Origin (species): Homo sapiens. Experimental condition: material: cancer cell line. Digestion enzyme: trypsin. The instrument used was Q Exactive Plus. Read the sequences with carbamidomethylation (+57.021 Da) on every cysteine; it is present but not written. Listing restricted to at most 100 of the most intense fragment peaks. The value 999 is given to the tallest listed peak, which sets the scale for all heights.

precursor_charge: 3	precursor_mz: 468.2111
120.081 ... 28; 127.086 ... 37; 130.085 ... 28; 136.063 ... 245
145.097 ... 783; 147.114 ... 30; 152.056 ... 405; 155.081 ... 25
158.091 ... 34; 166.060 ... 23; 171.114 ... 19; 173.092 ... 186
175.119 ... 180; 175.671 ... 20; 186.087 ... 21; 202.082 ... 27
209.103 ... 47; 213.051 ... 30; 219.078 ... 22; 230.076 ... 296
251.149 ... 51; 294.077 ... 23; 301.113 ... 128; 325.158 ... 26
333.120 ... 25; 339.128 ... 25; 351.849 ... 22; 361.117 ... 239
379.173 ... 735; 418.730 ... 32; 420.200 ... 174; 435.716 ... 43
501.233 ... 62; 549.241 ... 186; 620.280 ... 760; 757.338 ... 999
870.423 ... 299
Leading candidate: TANDMIHAENMR (secure)
Intensity explained: 84%; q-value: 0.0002; Organism: Homo sapiens; Measured neutral mass: 1401.611 Da; Stretches of unproven order: T1-A2, N3-D4, N10-M11
Assigned peaks:
| m/z | ion |
|---|---|
| 145.097 | a2 |
| 155.081 | b2-H2O |
| 158.091 | y1-NH3 |
| 173.092 | b2 |
| 175.119 | y1 |
| 186.087 | int(AN) |
| 202.082 | int(ND-CO) |
| 209.103 | int(HA) |
| 230.076 | int(ND) |
| 251.149 | int(IH) |
| 301.113 | int(AND) |
| 361.117 | int(NDM) |
| 379.173 | y6 2+ |
| 420.200 | y3 |
| 435.716 | y7 2+ |
| 501.233 | y8 2+ |
| 549.241 | y4 |
| 620.280 | y5 |
| 757.338 | y6 |
| 870.423 | y7 |